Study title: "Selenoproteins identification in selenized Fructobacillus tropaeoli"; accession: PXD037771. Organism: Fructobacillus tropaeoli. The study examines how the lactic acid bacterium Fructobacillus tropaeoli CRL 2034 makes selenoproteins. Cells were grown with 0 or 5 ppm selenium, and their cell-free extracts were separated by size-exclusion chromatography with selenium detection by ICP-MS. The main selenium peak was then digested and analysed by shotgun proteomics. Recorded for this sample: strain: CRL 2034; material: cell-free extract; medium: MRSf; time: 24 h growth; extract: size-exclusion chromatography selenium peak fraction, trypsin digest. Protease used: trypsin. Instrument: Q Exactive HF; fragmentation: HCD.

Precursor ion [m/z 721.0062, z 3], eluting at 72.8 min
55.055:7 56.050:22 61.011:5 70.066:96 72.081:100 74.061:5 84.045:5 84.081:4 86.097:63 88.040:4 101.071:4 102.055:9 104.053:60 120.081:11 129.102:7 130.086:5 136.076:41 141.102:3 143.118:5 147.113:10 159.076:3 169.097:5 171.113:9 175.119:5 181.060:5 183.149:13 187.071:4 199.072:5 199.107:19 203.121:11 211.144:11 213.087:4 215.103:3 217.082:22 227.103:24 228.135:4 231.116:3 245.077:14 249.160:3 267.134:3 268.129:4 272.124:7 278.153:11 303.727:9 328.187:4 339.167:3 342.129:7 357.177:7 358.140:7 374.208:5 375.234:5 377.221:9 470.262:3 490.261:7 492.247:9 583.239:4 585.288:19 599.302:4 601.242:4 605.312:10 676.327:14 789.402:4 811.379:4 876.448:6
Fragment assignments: 70.066 is immonium P; 72.081 is immonium V; 74.061 is y1(2+); 84.045 is immonium E-18; 84.081 is immonium K-17; 86.097 is immonium L/I; 88.040 is a1; 102.055 is immonium E; 104.053 is immonium M; 129.102 is y1-18; 130.086 is y1-17; 147.113 is y1; 159.076 is int(SA); 171.113 is int(PT-28); 199.107 is int(PT); 203.121 is int(MV-28); 213.087 is int(DP); 215.103 is int(DV); 217.082 is a2; 227.103 is int(EP); 231.116 is int(MV); 245.077 is b2; 272.124 is int(VGD); 278.153 is y2; 328.187 is int(DVL); 342.129 is b3; 357.177 is int(PTSA); 358.140 is int(PEM); 377.221 is y3; 470.262 is int(PTSAL); 492.247 is y4; 583.239 is b6-18; 585.288 is int(PTSALD); 601.242 is b6; 876.448 is y8
Peptide call: DEPTSALDPEMVGDVLDVMK
Reliability: 80%
Competing matches: none in contention